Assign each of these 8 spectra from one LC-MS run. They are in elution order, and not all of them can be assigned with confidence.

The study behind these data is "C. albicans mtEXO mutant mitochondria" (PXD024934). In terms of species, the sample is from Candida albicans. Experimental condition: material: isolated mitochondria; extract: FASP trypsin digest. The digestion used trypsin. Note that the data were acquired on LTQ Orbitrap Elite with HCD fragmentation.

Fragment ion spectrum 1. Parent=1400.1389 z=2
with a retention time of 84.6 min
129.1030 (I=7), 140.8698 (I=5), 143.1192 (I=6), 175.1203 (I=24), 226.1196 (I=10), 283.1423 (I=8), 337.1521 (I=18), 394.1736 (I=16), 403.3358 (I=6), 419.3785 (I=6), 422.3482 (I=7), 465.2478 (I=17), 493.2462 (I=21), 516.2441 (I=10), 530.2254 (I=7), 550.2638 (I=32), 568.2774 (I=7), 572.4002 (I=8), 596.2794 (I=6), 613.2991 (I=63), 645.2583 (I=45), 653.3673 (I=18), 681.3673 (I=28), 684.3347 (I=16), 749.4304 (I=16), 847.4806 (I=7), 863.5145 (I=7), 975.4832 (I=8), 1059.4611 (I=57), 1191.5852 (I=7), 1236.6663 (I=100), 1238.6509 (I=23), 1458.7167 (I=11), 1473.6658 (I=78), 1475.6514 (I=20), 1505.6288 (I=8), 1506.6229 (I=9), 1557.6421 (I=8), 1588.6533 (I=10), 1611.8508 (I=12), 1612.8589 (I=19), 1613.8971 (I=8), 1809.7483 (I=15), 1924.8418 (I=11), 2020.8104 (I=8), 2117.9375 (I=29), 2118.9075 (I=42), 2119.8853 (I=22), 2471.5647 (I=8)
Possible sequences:
1. EPQGVGLPPDGYDPGENTYQAPPEDR via the M+1 peak, probability 0.90
Monoisotopic mass: 2797.2467 Da | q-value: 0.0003 | Taxon: Candida albicans | Residues the ladder does not order: E1-G6, P8-D13, P14-Q20, P23-D25
Fragment assignments: 175.1203 [y1] | 226.1196 [int PQ] | 283.1423 [int PQG] | 337.1521 [b3-H2O] | 394.1736 [b4-H2O] | 493.2462 [b5-H2O] | 516.2441 [y4] | 530.2254 [int PPDGY] | 550.2638 [b6-H2O] | 568.2774 [b6] | 596.2794 [y5-NH3] | 613.2991 [y5] | 645.2583 [int PPDGYD] | 653.3673 [a7] | 681.3673 [b7] | 684.3347 [y6] | 1059.4611 [y19(2+)] | 1473.6658 [y13] | 2117.9375 [y19]

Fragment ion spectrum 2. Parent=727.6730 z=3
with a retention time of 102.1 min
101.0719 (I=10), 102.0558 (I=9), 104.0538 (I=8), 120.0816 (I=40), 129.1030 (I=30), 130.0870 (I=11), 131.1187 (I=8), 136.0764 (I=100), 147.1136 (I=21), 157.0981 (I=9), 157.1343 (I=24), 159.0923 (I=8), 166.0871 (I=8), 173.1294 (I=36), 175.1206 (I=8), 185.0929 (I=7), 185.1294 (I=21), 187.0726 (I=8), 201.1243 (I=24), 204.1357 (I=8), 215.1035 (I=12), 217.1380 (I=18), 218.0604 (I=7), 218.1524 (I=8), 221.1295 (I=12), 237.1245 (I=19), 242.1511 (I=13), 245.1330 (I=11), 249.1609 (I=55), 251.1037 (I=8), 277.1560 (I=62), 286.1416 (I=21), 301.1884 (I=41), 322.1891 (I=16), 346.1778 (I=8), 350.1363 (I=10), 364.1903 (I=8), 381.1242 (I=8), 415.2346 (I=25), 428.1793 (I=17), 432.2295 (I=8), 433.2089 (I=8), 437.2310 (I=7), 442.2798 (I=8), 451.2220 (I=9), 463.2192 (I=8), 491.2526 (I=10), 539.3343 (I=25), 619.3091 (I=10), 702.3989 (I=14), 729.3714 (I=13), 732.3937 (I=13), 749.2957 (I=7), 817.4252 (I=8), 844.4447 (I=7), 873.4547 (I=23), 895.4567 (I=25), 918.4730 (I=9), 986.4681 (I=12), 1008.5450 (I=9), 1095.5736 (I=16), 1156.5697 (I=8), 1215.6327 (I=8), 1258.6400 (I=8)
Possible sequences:
1. C[Carbamidomethyl]GYGELSLPSNEPGSSIMPGK via the M+1 peak, probability 0.60
2. C[Carbamidomethyl]GYGELSLPSN[Deamidated]EPGSSIMPGK, probability 0.30
A deamidated peptide is hard to tell from a heavier isotope of the unmodified one.
Taxon: Candida albicans
Fragment assignments (top candidate): 102.0558 [Imm-E] | 104.0538 [Imm-M] | 129.1030 [y1-H2O] | 130.0870 [y1-NH3] | 136.0764 [Imm-Y] | 147.1136 [y1] | 204.1357 [y2] | 218.0604 [b2] | 301.1884 [y3] | 350.1363 [int YGE] | 381.1242 [b3] | 428.1793 [int PSNE] | 432.2295 [y4] | 437.2310 [y9(2+)] | 463.2192 [int YGEL] | 749.2957 [b7-H2O] | 873.4547 [y9]

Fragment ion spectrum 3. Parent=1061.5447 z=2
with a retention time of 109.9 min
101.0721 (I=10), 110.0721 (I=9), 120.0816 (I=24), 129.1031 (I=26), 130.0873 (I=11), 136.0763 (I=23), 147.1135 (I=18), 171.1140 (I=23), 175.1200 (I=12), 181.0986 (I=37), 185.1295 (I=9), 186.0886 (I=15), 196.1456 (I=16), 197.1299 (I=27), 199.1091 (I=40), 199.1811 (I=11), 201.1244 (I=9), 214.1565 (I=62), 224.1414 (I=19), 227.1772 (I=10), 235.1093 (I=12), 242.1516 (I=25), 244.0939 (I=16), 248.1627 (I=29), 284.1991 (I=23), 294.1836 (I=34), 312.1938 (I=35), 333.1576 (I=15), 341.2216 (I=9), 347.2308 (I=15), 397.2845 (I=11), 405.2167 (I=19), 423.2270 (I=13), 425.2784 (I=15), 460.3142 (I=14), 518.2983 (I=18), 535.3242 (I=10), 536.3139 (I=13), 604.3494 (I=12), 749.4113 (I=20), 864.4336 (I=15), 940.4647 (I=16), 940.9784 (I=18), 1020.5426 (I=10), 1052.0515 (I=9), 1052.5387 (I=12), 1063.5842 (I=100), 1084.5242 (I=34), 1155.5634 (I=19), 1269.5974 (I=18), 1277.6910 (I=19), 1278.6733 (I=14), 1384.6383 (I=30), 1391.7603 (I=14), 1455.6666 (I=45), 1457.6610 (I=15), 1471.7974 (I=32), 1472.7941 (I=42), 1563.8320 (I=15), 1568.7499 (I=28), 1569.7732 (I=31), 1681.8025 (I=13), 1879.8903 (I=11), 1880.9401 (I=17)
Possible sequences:
1. QLPTILADNAGYDSSDLVTK via the M+1 peak, probability 0.99
Monoisotopic mass: 2120.0637 Da | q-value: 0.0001 | Taxon: Candida albicans | Residues the ladder does not order: Q1-L2, P3-I5, G11-Y12, S14-D16
Fragment assignments: 101.0721 [a1] | 129.1031 [y1-H2O] | 130.0873 [y1-NH3] | 136.0763 [Imm-Y] | 147.1135 [y1] | 214.1565 [a2] | 224.1414 [b2-H2O] | 242.1516 [b2] | 248.1627 [y2] | 294.1836 [int LPT-H2O] | 312.1938 [int LPT] | 347.2308 [y3] | 423.2270 [b4-NH3] | 425.2784 [int LPTI] | 460.3142 [y4] | 535.3242 [b5-H2O] | 536.3139 [b5-NH3] | 749.4113 [y7] | 864.4336 [y8] | 940.4647 [y18(2+)] | 1020.5426 [b10-NH3] | 1052.0515 [prec-H2O(2+)] | 1052.5387 [prec-NH3(2+)] | 1084.5242 [y10] | 1155.5634 [y11] | 1269.5974 [y12] | 1384.6383 [y13] | 1455.6666 [y14] | 1568.7499 [y15]

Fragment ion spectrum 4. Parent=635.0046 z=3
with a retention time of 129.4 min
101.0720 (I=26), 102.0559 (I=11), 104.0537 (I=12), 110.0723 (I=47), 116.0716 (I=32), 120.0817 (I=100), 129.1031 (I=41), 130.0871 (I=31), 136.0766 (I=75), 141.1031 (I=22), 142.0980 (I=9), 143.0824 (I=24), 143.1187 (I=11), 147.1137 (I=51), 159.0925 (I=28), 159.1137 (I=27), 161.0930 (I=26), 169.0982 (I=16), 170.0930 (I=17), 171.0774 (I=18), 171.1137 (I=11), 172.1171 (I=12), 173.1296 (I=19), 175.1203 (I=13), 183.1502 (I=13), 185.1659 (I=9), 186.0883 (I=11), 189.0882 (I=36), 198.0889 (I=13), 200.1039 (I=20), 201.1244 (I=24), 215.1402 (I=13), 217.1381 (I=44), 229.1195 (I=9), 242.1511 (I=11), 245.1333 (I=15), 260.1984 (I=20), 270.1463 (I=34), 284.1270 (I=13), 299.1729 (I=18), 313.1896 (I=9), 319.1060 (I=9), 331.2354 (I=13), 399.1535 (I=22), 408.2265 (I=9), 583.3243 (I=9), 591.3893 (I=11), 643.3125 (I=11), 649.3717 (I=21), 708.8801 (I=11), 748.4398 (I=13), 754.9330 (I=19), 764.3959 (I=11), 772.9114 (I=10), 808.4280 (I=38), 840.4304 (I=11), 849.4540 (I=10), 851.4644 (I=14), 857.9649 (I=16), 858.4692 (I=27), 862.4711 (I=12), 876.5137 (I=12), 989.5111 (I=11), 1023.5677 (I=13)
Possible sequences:
1. STVAQLVQTLEQHDALK, carrying a sodium ion in place of a proton (+21.982 Da) at an undetermined site, probability 0.90
Taxon: Candida albicans
Fragment assignments: 101.0720 [Imm-Q] | 110.0723 [Imm-H] | 129.1031 [y1-H2O] | 130.0871 [y1-NH3] | 147.1137 [y1] | 161.0930 [a2] | 171.0774 [b2-H2O] | 189.0882 [b2] | 260.1984 [y2] | 270.1463 [b3-H2O] | 299.1729 [int VAQ] | 313.1896 [int AQL] | 331.2354 [y3] | 583.3243 [y5] | 708.8801 [y12(2+)] | 764.3959 [y13-NH3(2+)] | 772.9114 [y13(2+)] | 808.4280 [y14(2+)] | 849.4540 [y15-NH3(2+)] | 857.9649 [y15(2+)] | 858.4692 [y15(2+) iso1]

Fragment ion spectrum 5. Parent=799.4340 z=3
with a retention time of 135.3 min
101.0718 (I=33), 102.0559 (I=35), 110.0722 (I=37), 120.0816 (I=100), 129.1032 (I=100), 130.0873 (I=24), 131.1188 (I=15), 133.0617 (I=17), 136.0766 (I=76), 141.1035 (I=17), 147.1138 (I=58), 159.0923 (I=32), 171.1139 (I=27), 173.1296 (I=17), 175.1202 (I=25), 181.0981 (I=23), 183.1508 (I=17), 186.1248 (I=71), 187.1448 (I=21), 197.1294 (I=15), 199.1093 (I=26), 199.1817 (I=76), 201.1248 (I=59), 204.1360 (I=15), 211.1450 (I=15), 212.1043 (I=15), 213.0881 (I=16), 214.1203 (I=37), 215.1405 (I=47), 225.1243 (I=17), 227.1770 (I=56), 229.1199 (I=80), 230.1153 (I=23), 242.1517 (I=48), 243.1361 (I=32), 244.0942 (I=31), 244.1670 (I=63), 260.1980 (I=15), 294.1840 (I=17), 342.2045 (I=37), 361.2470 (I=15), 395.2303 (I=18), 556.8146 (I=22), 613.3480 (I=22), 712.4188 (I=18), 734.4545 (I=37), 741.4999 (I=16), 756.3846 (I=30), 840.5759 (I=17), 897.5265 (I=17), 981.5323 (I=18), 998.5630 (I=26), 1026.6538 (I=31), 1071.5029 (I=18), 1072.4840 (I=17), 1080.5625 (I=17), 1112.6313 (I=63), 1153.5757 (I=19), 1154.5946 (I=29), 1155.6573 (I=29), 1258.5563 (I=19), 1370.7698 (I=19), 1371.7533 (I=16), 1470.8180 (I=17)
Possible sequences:
1. LQLEDQNTEVLPTLTIDDIPK via the M+1 peak, probability 0.90
Monoisotopic mass: 2394.2530 Da | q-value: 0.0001 | Taxon: Candida albicans | Residues the ladder does not order: L1-Q2, L3-E9, V10-L11, P12-I19
Fragment assignments: 101.0718 [Imm-Q] | 102.0559 [Imm-E] | 129.1032 [y1-H2O] | 130.0873 [y1-NH3] | 147.1138 [y1] | 225.1243 [b2-NH3] | 242.1517 [b2] | 244.1670 [y2] | 556.8146 [y10(2+)] | 1071.5029 [b9] | 1112.6313 [y10]

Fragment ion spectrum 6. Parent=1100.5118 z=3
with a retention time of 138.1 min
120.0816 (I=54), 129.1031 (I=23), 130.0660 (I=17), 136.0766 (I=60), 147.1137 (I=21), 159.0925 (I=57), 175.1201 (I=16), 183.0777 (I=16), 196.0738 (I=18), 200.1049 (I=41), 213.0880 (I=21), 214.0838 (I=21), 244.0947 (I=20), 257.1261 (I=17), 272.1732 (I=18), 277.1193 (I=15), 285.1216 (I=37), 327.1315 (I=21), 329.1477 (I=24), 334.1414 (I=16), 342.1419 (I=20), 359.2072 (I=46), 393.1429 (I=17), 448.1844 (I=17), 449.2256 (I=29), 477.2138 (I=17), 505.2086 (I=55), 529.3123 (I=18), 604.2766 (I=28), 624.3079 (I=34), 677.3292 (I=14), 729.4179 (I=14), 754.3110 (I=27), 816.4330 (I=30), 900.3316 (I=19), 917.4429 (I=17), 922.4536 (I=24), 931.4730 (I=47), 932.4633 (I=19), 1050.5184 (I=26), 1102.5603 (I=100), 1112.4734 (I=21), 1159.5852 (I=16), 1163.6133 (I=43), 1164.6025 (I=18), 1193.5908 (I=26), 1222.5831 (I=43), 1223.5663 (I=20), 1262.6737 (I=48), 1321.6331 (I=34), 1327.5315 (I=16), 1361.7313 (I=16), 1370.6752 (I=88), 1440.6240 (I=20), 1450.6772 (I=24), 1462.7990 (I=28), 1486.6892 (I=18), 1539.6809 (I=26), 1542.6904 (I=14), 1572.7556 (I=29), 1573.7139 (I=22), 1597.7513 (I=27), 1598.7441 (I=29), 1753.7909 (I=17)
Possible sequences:
1. AQEVPHEGGFC[Carbamidomethyl]DLVWSDPDNIDTWAVSPR via the M+2 peak, probability 0.85
Monoisotopic mass: 3296.4833 Da | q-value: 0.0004 | Taxon: Candida albicans | Residues the ladder does not order: A1-Q2, V4-D12, S16-D17, P18-I21, T23-W24, A25-V26
Fragment assignments: 120.0816 [Imm-F] | 159.0925 [Imm-W] | 175.1201 [y1] | 183.0777 [b2-NH3] | 200.1049 [b2] | 244.0947 [int EGG] | 272.1732 [y2] | 327.1315 [int PDN] | 329.1477 [b3] | 359.2072 [y3] | 529.3123 [y5] | 677.3292 [y12-NH3(2+)] | 816.4330 [y7] | 931.4730 [y8] | 1327.5315 [b12] | 1370.6752 [y12] | 1440.6240 [b13] | 1539.6809 [b14] | 1572.7556 [y14]

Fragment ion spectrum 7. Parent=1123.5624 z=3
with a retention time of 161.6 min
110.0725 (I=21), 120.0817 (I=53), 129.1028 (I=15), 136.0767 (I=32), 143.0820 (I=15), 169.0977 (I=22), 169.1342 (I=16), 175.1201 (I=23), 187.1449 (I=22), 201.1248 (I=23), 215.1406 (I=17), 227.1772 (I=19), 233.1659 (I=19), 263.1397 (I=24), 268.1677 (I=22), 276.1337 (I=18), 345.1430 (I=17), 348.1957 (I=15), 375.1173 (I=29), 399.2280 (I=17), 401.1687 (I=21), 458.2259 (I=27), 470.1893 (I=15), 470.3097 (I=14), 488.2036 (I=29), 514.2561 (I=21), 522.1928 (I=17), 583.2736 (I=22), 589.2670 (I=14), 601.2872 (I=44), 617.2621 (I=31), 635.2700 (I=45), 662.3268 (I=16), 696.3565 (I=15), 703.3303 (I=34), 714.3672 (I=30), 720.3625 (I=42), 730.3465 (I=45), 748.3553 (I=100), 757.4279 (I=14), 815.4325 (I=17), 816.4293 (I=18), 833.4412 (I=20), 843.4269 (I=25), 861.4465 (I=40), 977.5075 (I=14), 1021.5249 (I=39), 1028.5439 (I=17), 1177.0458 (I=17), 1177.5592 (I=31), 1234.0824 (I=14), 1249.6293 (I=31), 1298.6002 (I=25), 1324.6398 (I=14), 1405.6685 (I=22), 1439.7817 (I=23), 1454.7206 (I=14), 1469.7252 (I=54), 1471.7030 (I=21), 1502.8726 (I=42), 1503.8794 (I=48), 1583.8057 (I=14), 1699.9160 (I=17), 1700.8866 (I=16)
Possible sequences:
1. HEAAEALGSIATDEC[Carbamidomethyl]LPVLQSFLNDSEPVVR via the M+1 peak, probability 0.45
Fragment assignments: 110.0725 [Imm-H] | 120.0817 [Imm-F] | 175.1201 [y1] | 458.2259 [y8(2+)] | 470.3097 [y4] | 1028.5439 [y9] | 1699.9160 [y15]

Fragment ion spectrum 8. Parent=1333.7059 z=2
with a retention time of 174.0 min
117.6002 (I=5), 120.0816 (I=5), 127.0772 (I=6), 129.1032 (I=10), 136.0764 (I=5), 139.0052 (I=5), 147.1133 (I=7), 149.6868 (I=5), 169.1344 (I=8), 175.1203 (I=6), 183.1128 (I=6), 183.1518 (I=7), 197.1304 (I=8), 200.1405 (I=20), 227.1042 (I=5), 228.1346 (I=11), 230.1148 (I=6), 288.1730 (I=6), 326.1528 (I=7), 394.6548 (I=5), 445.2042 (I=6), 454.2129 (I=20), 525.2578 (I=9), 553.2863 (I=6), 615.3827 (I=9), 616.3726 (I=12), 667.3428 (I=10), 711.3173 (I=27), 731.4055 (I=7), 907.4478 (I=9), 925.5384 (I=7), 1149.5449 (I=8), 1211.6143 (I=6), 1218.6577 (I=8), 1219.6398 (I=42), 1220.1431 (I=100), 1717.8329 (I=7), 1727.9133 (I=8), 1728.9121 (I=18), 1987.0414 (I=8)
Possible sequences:
1. NIPPMQAGEPVLEAIFEVDAN[Deamidated]GILK, probability 0.40
2. NIPPMQAGEPVLEAIFEVDANGILK via the M+1 peak, probability 0.10
A deamidated peptide is hard to tell from a heavier isotope of the unmodified one.
Fragment assignments (top candidate): 120.0816 [Imm-F] | 129.1032 [y1-H2O] | 147.1133 [y1] | 169.1344 [int PV-CO] | 197.1304 [int PV] | 200.1405 [a2] | 227.1042 [int EP] | 228.1346 [b2] | 326.1528 [int PPM] | 454.2129 [int PPMQ] | 553.2863 [b5] | 616.3726 [y6] | 731.4055 [y7] | 1211.6143 [y23-NH3(2+)] | 1219.6398 [y11] | 1220.1431 [y23(2+)] | 1728.9121 [y16]